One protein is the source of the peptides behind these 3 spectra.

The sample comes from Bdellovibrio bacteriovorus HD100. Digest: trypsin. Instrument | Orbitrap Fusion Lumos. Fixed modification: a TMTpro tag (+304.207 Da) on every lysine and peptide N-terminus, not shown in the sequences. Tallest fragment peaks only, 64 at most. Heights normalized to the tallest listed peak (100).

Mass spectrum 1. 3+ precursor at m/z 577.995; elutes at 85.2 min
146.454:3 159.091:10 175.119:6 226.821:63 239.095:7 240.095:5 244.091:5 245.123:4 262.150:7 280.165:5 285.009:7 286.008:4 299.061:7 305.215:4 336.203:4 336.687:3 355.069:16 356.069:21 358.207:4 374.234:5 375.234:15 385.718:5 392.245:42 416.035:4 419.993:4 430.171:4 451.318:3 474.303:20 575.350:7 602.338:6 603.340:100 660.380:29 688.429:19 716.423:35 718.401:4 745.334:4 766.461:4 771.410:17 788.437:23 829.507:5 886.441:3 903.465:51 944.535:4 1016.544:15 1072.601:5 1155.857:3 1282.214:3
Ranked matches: {"SPNILDQWVLSR": "99%"}
Fragment assignments:
- 603.340: b3
- 903.465: y7
- 392.245: b1
- 716.423: b4
- 660.380: y5
- 788.437: y6
- 474.303: y4
- 688.429: a4
- 771.410: y6-NH3
- 375.234: y3
- 1016.544: y8
- 159.091: Imm-W
- 575.350: a3
- 262.150: y2
- 175.119: y1
- 1072.601: b7
- 385.718: y6-H2O++
- 829.507: b5
- 244.091: internal DQ
- 944.535: b6
- 358.207: y3-NH3
- 245.123: y2-NH3
- 305.215: intact tag
- 430.171: internal DQW
- 886.441: y7-NH3

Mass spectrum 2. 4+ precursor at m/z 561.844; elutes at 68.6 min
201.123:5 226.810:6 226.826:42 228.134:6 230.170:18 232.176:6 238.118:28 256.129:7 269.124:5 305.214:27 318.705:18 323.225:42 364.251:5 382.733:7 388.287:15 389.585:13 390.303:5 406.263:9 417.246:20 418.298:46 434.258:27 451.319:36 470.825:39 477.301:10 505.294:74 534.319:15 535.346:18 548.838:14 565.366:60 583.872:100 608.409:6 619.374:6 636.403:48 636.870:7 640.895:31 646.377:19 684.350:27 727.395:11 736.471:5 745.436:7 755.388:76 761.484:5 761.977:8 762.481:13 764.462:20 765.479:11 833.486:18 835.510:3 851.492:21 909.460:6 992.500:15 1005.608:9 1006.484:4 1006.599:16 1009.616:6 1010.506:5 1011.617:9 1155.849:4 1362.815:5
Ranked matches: {"IFAQSLNPEGKK": "99%"}
Fragment assignments:
- 583.872: y5++
- 565.366: b2
- 636.403: b3
- 418.298: b1
- 470.825: y3++
- 451.319: y1
- 640.895: y6++
- 305.214: intact tag
- 851.492: b5
- 764.462: b4
- 535.346: y4++
- 833.486: b5-H2O
- 389.585: y5+++
- 619.374: internal EGK
- 608.409: a3
- 228.134: internal LN
- 201.123: internal SL
- 390.303: a1
- 736.471: a4

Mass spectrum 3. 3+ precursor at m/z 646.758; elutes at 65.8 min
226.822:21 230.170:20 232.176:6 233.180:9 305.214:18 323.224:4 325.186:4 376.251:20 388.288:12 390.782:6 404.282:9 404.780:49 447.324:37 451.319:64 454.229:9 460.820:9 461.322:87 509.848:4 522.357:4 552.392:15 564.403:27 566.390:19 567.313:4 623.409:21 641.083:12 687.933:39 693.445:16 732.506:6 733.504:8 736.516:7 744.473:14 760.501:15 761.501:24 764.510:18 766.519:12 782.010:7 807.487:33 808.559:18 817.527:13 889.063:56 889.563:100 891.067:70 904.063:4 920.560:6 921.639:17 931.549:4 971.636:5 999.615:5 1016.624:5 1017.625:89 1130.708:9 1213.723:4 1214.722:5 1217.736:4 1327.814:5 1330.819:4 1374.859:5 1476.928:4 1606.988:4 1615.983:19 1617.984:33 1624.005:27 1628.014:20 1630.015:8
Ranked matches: {"AKIPLNEIK": "99%"}
Fragment assignments:
- 1017.625: y6
- 461.322: b3++
- 451.319: y1
- 404.780: b2++
- 687.933: b7++
- 807.487: y4
- 564.403: y2
- 623.409: b6++
- 376.251: b1
- 566.390: b5++
- 305.214: intact tag
- 808.559: b2
- 921.639: b3
- 693.445: y3
- 744.473: b8++
- 641.083: precursor-NH3+++
- 1130.708: y7
- 454.229: internal PLNE
- 782.010: y8++
- 999.615: y6-H2O
- 1374.859: b7
- 509.848: b4++
- 567.313: internal PLNEI
- 325.186: internal PLN

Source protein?
Isoleucine--tRNA ligase (ileS, Q6MKX0).

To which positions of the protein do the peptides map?
IFAQSLNPEGKK (36-47), SPNILDQWVLSR (684-695), AKIPLNEIK (833-841).

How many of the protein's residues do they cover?
The coverage comes to 33 of 1056 residues, or 3%.